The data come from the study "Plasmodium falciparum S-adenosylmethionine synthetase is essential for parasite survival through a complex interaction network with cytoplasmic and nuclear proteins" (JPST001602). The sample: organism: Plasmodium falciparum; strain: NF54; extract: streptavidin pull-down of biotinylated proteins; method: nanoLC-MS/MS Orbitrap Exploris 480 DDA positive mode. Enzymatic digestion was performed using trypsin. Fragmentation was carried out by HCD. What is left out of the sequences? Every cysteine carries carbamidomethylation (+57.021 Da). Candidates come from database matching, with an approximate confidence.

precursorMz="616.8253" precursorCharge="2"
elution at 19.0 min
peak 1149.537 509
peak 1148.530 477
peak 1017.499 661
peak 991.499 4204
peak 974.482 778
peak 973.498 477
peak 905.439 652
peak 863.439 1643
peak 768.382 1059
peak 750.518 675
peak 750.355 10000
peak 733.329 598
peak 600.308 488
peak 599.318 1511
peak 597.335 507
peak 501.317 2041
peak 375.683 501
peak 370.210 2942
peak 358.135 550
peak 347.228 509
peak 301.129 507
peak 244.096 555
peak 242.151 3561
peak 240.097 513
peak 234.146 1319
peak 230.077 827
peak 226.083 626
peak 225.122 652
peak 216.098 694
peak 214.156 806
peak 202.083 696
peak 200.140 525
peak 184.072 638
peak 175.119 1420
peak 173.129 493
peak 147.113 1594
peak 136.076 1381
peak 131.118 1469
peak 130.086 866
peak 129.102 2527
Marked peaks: y(1)+ = 175.119; y(6)+ = 750.355; y(6)++ = 375.683; y(7)+ = 863.439; y(8)+ = 991.499; b(2)+ = 242.151; b(3)+ = 370.210; y(6)-NH3+ = 733.329; y(8)-H2O+ = 973.498; b(2)-NH3+ = 225.122; a(2)+ = 214.156; imm. Y = 136.076
What it could be:
1. IQQIPNNYSR [0.90]
PTMs: none
Elemental formula: C53H85N17O17
Mass error: +4.1 ppm
Explained intensity: 54%
Observed mass: 1231.636 Da
Probably mixed in: NDQNNINEHYEELSK, charge 3, m/z 616.28; its peaks: y(1)+ = 147.113; b(2)+ = 230.077; y(2)+ = 234.146; y(3)+ = 347.228; b(3)+ = 358.135; y(6)+ = 768.382; y(7)+ = 905.439; y(9)+ = 1148.530